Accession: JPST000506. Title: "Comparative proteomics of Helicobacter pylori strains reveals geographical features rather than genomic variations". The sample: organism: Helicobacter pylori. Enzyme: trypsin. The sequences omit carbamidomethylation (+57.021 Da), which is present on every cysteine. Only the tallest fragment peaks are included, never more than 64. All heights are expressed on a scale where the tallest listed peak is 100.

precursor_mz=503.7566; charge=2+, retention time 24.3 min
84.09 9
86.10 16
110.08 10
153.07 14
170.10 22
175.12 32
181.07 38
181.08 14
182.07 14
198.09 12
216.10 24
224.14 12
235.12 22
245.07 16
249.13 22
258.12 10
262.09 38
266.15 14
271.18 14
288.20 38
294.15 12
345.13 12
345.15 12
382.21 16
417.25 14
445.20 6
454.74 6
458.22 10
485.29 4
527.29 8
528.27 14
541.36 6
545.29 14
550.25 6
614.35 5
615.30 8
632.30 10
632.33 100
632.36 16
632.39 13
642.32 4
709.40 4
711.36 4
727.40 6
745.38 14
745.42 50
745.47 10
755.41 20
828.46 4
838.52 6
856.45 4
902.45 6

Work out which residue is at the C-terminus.
The residue is arginine (R).

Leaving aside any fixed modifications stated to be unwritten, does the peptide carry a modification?
Yes, it has oxidation on M2.

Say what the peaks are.
b2-CH4SO (198.09); b2 (262.09); y2-NH3 (271.18); y2 (288.20); y3 (417.25); ISQE internal (458.22); y4-H2O (527.29); y4-NH3 (528.27); y5-NH3 (615.30); y5 (632.33); y6-H2O (727.40); y6 (745.42); y7-CH4SO (828.46)

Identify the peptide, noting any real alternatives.
NM(+15.99)ISQEIR
Confidence: 0.99